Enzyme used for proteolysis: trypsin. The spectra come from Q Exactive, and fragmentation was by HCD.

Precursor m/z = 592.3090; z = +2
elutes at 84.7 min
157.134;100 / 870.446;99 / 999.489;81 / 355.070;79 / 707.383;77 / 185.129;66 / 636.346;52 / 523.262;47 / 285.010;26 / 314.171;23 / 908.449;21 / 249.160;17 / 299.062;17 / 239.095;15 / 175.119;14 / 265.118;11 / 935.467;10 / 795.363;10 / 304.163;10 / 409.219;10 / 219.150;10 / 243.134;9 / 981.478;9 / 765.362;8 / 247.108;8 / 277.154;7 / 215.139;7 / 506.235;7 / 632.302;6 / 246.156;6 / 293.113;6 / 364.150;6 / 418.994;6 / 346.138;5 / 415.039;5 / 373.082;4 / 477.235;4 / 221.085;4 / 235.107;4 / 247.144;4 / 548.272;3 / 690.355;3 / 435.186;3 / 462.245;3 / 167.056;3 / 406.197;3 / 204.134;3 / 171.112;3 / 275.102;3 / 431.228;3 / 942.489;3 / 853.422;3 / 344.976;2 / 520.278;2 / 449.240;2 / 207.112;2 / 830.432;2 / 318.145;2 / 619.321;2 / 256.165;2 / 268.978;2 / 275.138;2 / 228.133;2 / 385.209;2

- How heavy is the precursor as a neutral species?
  Subtract 1.00728 from the m/z and multiply the result by 2: 1182.603 Da.

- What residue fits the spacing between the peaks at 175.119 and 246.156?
  The separation is 71.037, consistent with alanine (A) at residue mass 71.037.

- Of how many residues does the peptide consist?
  The peptide has 10 residues.

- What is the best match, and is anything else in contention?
  ALEYAINYAR
Assignment confidence: 0.99

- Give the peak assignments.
  157.134 -> a2; 175.119 -> y1; 185.129 -> b2; 207.112 -> int(YA-CO); 215.139 -> int(LE-CO); 228.133 -> int(IN); 235.107 -> int(YA); 243.134 -> int(LE); 246.156 -> y2; 265.118 -> int(EY-CO); 275.102 -> int(EY-H2O); 293.113 -> int(EY); 314.171 -> b3; 346.138 -> int(EYA-H2O); 364.150 -> int(EYA); 406.197 -> int(LEY); 409.219 -> y3; 449.240 -> a4; 477.235 -> b4; 506.235 -> y4-NH3; 520.278 -> a5; 523.262 -> y4; 548.272 -> b5; 619.321 -> y5-NH3; 636.346 -> y5; 690.355 -> y6-NH3; 707.383 -> y6; 853.422 -> y7-NH3; 870.446 -> y7; 981.478 -> y8-H2O; 999.489 -> y8

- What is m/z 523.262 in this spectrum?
  The signal at m/z 523.262 corresponds to y4, namely the last 4 residues (NYAR), charge 1+.

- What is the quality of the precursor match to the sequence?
  That is an error of +0.1 ppm, since the calculated m/z is 592.3089.